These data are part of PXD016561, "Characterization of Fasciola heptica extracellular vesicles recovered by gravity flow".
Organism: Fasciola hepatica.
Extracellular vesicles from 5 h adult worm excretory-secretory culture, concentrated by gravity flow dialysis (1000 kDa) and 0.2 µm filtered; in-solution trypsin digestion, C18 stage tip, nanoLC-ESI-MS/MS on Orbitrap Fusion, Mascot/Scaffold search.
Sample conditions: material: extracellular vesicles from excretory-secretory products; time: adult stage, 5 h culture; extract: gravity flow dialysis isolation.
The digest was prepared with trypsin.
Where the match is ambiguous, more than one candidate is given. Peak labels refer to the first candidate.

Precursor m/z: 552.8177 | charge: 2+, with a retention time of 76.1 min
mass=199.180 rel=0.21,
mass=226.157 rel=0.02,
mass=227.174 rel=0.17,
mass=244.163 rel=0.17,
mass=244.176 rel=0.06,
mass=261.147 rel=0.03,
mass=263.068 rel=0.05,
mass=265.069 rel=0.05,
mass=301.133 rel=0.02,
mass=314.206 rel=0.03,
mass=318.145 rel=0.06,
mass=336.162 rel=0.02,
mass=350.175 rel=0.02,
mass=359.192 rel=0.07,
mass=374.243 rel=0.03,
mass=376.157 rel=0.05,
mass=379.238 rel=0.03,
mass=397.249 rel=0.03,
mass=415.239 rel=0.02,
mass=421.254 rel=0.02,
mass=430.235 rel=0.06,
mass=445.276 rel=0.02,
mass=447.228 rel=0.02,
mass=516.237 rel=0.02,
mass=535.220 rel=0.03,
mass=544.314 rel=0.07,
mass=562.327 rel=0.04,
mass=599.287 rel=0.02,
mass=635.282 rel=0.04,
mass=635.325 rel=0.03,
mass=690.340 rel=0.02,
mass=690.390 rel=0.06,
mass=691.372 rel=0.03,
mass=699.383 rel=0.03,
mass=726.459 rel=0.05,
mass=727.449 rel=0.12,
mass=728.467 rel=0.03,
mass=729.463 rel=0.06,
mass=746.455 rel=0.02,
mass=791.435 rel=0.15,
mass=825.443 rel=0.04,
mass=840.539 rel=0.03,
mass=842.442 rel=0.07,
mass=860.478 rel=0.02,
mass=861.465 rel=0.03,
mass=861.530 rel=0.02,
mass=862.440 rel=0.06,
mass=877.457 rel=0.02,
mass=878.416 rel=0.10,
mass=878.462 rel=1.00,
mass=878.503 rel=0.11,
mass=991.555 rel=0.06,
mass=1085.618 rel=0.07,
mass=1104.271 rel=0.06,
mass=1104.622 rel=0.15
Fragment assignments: 244.163 y2 +PK, 359.192 y3 +D, 430.235 y4 +A, 690.390 y6 +FI, 791.435 y7 +T, 878.462 y8 +S, 991.555 y9 +I, 227.174 b2 +LI, 314.206 b3 +S, 562.327 b5 +TF, 746.455 b7 +IA, 861.465 b8 +D, 226.157 y2-H2O, 397.249 b4-H2O, 199.180 a2, 544.314 parent-NH3²⁺, 447.228 int(FIAD)
Peptide: LISTFIADPK
ID confidence: 0.99
Mods: none | Calculated monoisotopic mass: 1103.6227 Da | Precursor error: -1.6 ppm | Source protein: Uncharacterized protein (D915_000174, A0A4E0RKP4) | Species: Fasciola hepatica | Measured neutral mass: 1103.621 Da